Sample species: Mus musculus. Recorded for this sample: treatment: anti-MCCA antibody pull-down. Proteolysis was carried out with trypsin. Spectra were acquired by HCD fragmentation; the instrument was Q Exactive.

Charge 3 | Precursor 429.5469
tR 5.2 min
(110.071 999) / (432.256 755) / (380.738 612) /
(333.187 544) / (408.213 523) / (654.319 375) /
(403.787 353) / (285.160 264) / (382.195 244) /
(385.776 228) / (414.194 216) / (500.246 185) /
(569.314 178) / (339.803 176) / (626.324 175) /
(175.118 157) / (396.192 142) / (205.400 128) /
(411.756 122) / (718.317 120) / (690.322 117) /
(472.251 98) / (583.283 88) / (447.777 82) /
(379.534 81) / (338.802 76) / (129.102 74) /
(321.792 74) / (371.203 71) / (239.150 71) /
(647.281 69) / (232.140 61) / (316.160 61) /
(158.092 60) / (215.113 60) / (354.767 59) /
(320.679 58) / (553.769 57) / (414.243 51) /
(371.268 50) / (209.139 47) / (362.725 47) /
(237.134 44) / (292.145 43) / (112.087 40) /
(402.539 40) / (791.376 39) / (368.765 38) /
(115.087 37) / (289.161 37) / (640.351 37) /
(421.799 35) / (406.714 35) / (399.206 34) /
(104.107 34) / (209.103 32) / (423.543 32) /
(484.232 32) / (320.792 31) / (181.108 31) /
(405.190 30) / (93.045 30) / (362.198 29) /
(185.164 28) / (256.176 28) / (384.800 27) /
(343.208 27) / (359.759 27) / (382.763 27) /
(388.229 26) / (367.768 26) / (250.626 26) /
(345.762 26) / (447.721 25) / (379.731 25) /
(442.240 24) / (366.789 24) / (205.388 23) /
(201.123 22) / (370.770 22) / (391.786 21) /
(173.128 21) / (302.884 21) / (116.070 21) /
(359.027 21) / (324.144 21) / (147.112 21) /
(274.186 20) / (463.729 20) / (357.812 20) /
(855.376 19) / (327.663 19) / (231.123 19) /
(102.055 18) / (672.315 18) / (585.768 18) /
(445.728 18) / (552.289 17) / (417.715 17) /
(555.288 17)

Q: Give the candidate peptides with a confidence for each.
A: VRDEM(ox)AHVTGR [99%]

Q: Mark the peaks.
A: imm(E) (102.06), imm(H) (110.07), imm(R-NH3) (112.09), y1-NH3 (158.09), internal VT-CO (173.13), y1 (175.12), internal AH-CO (181.11), internal VT (201.12), internal AH (209.10), internal HV-CO (209.14), y2-NH3 (215.11), y2 (232.14), internal HV (237.13), b2-NH3 (239.15), b4++ (250.63), b2 (256.18), y5++ (285.16), y3-NH3 (316.16), y6++ (320.68), b5++ (324.14), y3 (333.19), a3 (343.21), b3 (371.20), prec-CH4SO+++ (408.21), y4-H2O (414.24), prec-H2O+++ (423.54), y4 (432.26), a4 (472.25), b4 (500.25), y5-NH3 (552.29), y5 (569.31), b5-CH4SO (583.28), y10-NH3++ (585.77), y6 (640.35), b5 (647.28), b6-CH4SO (654.32), a6 (690.32), b6 (718.32), b7-CH4SO (791.38), b7 (855.38)

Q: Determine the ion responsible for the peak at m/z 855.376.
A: m/z 855.376 represents b7, namely the first 7 residues (VRDEMAH), charge 1+.

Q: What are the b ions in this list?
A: b2, b3, b4, b5, b6 and b7.

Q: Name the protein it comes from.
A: Protein argonaute-3 (Ago3, Q8CJF9), residues 402 to 412.